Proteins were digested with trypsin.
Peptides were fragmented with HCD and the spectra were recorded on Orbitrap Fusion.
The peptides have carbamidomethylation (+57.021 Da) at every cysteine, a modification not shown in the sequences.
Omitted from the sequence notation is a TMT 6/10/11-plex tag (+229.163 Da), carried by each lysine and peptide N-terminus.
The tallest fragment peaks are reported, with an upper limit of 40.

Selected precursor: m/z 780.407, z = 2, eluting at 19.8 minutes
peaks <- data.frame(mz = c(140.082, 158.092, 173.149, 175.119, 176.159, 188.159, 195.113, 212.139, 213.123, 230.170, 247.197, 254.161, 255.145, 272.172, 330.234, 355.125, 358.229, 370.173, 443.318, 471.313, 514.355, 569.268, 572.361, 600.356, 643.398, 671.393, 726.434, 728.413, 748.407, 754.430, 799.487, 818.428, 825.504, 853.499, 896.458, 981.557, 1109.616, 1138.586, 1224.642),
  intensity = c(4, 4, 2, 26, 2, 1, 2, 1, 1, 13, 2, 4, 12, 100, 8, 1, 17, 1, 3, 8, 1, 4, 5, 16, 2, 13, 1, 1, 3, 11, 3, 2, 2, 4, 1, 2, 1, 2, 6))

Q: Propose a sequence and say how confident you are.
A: QLEAM[Oxidation]VQQDPR
Probability correct: 99%

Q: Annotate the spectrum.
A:
175.12  y1
272.17  y2
358.23  b1
471.31  b2
600.36  b3
671.39  b4
818.43  b5
158.09  y1-NH3
254.16  y2-H2O
255.15  y2-NH3
370.17  y3-NH3
896.46  y8-CH4SO
1138.59  y10-CH4SO
754.43  b5-CH4SO
853.50  b6-CH4SO
981.56  b7-CH4SO
1109.62  b8-CH4SO
1224.64  b9-CH4SO
330.23  a1
443.32  a2
572.36  a3
643.40  a4
748.41  parent-CH4SO^2
230.17  whole tag